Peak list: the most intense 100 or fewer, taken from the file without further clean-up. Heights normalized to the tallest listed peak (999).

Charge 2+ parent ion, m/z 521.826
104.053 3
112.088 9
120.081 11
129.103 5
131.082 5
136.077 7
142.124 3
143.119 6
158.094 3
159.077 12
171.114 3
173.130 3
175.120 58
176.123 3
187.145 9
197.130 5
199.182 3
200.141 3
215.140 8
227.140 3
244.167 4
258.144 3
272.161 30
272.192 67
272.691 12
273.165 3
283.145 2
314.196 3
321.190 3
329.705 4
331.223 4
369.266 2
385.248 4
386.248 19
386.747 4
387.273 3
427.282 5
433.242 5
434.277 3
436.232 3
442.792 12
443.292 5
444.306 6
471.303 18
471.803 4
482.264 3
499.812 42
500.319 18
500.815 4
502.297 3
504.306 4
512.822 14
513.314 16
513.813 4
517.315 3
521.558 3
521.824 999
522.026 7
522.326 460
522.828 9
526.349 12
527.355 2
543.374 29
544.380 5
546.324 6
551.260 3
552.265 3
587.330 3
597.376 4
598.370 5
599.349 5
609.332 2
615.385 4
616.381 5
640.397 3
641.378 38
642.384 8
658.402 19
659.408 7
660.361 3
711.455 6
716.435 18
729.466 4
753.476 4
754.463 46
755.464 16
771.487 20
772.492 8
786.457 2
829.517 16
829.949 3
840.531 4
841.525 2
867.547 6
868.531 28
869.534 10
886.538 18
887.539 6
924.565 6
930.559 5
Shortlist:
1) TGILDVLRR - confident, 99%
Elemental formula: C45H83N15O13 | Monoisotopic mass: 1041.6295 Da | Cleavages seen: 8 of 8 | Protein: 3-phosphoshikimate 1-carboxyvinyltransferase (aroA, A0A8S0W8S4) | Location: 264-272 | Organism: Acididesulfobacillus acetoxydans | Measured neutral mass: 1041.637 Da
Fragment annotation: immonium R-NH3 at 112.088, a2 at 131.082, int GI-CO at 143.119, y1-NH3 at 158.094, b2 at 159.077, int GI at 171.114, y1 at 175.120, y1 M+1 at 176.123, a3 at 244.167, b3 at 272.161, y4^2 at 272.192, y4^2 M+1 at 272.691, b3 M+1 at 273.165, y2-NH3 at 314.196, y5-NH3^2 at 321.190, y5^2 at 329.705, y2 at 331.223, int VLR at 369.266, b4 at 385.248, y6^2 at 386.248, y6^2 M+1 at 386.747, y3-NH3 at 427.282, y7-NH3^2 at 434.277, y7^2 at 442.792, y7^2 M+1 at 443.292, y3 at 444.306, y8^2 at 471.303, y8^2 M+1 at 471.803, b5-H2O at 482.264, p-H2O^2 at 512.822, p-NH3^2 at 513.314, p-NH3^2 M+1 at 513.813, p^2 at 521.824, p^2 M+1 at 522.326, p^2 M+2 at 522.828, y4-NH3 at 526.349, y4-NH3 M+1 at 527.355, y4 at 543.374, y4 M+1 at 544.380, b6 at 599.349, y5-H2O at 640.397, y5-NH3 at 641.378, y5-NH3 M+1 at 642.384, y5 at 658.402, y6-H2O at 753.476, y6-NH3 at 754.463, y6-NH3 M+1 at 755.464, y6 at 771.487, y6 M+1 at 772.492, a8 at 840.531, y7-NH3 at 867.547, b8 at 868.531, b8 M+1 at 869.534, y8-NH3 at 924.565
Probable co-eluting peptide: LTLGILSAQK, 2+, precursor 522.33. Ions: b2 at 215.140, y4 at 433.242, y5 at 546.324, y6 at 659.408, y7 at 716.435, y8 at 829.517

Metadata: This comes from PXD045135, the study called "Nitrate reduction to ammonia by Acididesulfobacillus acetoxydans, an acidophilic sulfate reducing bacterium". The sample was sourced from Acididesulfobacillus acetoxydans. Sample details: strain: DSM 29876; material: cells; medium: anoxic basal medium with glycerol and yeast extract; time: mid-exponential phase; treatment: nitrate as electron acceptor (20 mM nitrate). Protease used: trypsin. MS instrument: Orbitrap Exploris 480 | fragmentation: HCD.